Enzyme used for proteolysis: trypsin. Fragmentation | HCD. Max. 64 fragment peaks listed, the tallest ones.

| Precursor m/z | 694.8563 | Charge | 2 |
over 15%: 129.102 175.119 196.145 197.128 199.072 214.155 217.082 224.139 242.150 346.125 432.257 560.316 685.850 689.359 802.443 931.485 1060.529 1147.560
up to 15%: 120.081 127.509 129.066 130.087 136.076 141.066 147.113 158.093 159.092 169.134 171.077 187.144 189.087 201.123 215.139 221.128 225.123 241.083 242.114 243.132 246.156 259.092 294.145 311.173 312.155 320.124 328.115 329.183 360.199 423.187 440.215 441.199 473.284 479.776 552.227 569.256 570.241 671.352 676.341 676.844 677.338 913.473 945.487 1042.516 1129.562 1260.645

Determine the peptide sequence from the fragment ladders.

The neutral mass calculated from the precursor m/z 694.8563 and charge 2+ is 1387.698 Da.

Start at 19.018 (water plus a proton) and follow the y series from the C-terminus:
y1 175.119: +156.101 = R
y2 246.156: +71.037 = A
y3 360.199: +114.043 = N
y4 473.284: +113.085 = L/I
y5 560.316: +87.032 = S
y6 689.359: +129.043 = E
y7 802.443: +113.084 = L/I
y8 931.485: +129.042 = E
y9 1060.529: +129.044 = E
y10 1147.560: +87.031 = S
y11 1260.645: +113.085 = L/I
The gap from the last y ion to the whole peptide (MH+) is 128.06, which corresponds to Q

b series, read from the N-terminus, starting from a proton (1.007):
b2 242.150: +241.143 = a mass that would fit L/I + Q
b3 329.183: +87.033 = S

The peptide matched here is QLSEELESLNAR; its mass is calculated as 1387.694 Da. Note that the steps do not separate L from I.

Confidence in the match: 0.99
Matched peaks:
- y10, 1147.560
- p-H2O 2+, 685.850
- a2, 214.155
- y6, 689.359
- y7, 802.443
- y5, 560.316
- y8, 931.485
- y9, 1060.529
- y1, 175.119
- b2, 242.150
- internal SE, 217.082
- b2-H2O, 224.139
- internal SE-H2O, 199.072
- internal SEE, 346.125
- y3, 360.199
- b3-NH3, 312.155
- b4-NH3, 441.199
- b2-NH3, 225.123
- b5-NH3, 570.241
- y11, 1260.645
- y4, 473.284
- internal EE, 259.092
- y8-H2O, 913.473
- y2, 246.156
- internal SE-CO, 189.087
- internal EL-CO, 215.139
- b3, 329.183
- internal SEE-H2O, 328.115
- b3-H2O, 311.173
- b4-H2O, 440.215
- b5-H2O, 569.256
- internal LS, 201.123
- y6-H2O, 671.352
- internal EL, 243.132
- y9-H2O, 1042.516
- y1-NH3, 158.093
- internal EE-H2O, 241.083